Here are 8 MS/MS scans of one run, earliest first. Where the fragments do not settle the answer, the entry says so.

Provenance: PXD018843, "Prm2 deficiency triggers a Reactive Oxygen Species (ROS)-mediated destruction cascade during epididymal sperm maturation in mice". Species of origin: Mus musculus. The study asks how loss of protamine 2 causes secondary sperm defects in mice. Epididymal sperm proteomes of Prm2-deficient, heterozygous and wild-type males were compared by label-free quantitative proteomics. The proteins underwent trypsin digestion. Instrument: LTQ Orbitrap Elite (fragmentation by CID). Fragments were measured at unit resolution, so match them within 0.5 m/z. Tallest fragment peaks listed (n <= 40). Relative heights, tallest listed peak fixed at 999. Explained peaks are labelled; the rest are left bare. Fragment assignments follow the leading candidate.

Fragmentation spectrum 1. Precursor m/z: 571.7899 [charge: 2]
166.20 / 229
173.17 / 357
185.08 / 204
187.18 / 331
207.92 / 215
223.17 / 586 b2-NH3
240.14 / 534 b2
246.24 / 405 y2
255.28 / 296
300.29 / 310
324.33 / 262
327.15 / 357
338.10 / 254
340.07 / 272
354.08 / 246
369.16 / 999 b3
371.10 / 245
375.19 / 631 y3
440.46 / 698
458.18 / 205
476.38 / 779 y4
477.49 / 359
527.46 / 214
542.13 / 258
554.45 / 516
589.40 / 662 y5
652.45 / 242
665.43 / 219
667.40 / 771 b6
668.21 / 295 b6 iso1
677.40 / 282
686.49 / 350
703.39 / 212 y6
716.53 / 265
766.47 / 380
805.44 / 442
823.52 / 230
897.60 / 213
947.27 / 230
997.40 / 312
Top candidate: [-17.0265]-QQEANLTEVK (confidence 99%)

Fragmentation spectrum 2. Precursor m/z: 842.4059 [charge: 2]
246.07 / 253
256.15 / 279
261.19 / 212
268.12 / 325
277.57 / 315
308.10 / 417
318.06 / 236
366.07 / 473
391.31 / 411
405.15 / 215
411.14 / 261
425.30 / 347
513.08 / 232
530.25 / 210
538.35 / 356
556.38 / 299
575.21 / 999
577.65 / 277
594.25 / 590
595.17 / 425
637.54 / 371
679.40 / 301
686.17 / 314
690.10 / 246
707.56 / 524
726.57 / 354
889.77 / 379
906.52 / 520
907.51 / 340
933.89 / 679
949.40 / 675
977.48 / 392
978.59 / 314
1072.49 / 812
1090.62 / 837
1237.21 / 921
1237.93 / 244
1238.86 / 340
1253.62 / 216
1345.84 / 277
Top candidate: unidentified

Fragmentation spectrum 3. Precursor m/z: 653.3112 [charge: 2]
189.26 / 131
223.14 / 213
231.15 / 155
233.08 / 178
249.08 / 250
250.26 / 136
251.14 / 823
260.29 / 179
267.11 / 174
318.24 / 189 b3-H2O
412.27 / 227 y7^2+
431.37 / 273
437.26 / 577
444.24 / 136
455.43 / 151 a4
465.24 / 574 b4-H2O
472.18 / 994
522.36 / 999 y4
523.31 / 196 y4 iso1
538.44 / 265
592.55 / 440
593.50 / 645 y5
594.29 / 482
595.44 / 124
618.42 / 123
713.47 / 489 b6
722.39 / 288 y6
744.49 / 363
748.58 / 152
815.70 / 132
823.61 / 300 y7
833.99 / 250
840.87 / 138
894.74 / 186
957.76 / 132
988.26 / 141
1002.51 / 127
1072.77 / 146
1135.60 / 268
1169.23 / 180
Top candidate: FSTFTEAPYSR (confidence 90%)

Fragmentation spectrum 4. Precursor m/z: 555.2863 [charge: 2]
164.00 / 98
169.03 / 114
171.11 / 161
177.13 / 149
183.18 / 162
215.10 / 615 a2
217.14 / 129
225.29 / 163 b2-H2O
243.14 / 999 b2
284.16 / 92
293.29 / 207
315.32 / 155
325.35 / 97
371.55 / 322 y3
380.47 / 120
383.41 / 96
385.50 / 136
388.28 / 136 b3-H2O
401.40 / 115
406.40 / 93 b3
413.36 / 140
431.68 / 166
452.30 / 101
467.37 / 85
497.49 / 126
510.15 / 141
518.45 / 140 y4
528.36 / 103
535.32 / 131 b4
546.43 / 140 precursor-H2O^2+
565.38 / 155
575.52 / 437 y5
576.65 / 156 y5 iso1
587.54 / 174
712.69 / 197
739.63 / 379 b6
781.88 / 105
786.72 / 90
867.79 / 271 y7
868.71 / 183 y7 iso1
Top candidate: LEYEGFPVR (confidence 95%)

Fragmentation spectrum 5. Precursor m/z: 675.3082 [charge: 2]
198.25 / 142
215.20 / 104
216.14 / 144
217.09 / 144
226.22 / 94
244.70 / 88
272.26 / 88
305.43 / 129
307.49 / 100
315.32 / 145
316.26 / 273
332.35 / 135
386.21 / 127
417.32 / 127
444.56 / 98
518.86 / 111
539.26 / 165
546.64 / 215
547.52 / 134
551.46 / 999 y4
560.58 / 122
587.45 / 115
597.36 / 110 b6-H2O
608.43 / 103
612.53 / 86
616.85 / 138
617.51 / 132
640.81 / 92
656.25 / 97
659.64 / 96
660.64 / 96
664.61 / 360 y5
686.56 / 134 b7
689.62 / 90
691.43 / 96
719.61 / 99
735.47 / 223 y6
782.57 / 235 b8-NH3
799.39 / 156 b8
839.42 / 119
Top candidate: [-17.0265]-QDGSPFAIEQM[+15.9949]K (confidence 90%)

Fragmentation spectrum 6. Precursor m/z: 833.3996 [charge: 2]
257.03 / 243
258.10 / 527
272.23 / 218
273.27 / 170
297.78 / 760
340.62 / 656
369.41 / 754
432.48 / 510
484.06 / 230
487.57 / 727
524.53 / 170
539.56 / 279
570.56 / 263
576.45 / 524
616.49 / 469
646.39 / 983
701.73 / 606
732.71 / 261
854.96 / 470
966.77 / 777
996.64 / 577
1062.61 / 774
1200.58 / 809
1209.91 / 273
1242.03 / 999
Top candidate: no peptide assigned

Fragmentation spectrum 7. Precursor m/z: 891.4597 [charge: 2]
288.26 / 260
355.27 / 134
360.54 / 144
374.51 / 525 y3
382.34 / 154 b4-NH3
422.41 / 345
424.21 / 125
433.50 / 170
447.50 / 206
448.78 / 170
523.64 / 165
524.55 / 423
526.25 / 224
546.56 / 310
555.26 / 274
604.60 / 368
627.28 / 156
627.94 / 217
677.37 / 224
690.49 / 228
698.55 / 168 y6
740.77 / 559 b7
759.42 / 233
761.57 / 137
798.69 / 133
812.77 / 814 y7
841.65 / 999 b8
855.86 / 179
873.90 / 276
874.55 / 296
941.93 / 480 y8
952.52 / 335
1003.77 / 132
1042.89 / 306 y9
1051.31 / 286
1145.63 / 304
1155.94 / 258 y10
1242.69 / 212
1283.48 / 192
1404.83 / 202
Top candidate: [-17.0265]-QVTSDLLTENPQVAQR (confidence 90%)

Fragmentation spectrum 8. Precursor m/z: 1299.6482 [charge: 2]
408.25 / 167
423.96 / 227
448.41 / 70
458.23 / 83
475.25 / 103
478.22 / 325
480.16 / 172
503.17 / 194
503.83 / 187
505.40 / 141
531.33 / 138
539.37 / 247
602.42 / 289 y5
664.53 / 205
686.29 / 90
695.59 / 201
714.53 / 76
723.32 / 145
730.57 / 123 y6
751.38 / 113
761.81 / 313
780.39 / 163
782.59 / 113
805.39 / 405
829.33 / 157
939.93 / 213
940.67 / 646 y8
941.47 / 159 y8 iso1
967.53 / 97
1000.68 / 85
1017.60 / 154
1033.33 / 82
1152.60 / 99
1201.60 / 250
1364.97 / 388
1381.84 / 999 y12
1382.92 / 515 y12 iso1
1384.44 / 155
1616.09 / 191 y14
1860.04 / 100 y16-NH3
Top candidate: FATVSTDFNSFPETNPIQVTVQR (confidence 90%)